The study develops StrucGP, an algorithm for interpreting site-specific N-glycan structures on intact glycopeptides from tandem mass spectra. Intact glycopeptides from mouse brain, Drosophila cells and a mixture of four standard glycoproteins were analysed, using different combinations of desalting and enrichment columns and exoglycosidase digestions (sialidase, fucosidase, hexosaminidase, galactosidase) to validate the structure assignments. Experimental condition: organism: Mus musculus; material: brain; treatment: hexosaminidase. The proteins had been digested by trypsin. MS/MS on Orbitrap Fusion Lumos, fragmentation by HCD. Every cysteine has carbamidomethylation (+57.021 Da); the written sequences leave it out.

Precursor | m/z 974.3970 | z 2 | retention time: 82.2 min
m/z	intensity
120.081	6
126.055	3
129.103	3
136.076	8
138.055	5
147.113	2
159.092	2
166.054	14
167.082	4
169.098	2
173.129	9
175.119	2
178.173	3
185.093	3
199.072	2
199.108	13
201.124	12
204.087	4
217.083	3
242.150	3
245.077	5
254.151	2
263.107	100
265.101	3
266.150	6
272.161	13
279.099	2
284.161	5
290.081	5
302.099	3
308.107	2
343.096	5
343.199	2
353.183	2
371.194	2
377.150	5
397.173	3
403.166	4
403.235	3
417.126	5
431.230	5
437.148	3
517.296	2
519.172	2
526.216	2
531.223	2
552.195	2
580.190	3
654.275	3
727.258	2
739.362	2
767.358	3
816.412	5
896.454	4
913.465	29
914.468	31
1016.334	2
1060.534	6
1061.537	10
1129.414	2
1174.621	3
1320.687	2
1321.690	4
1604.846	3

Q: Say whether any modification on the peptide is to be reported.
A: Yes. Modification entry: oxidation on M17.

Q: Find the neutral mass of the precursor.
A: That works out to 1946.779 Da: (m/z − 1.00728) × 2.

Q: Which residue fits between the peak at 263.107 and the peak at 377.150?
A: The gap equals 114.043 and corresponds to asparagine (N), which has a residue mass of 114.043.

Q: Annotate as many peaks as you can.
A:
166.054 y1
263.107 y2
377.150 y3
245.077 b2
302.099 b3
417.126 b4
580.190 b5
727.258 b6
1016.334 b8
1129.414 b9
199.108 y2-CH4SO
217.083 a2
552.195 a5
353.183 internal ELQ-H2O
371.194 internal ELQ
403.166 internal CEL
437.148 internal FCE
531.223 internal CELQ
120.081 F immonium
136.076 Y immonium

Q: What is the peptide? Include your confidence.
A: DEGDYFCELQVSGANPM[+15.9949], probability 95%

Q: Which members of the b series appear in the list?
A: b2, b3, b4, b5, b6, b8 and b9.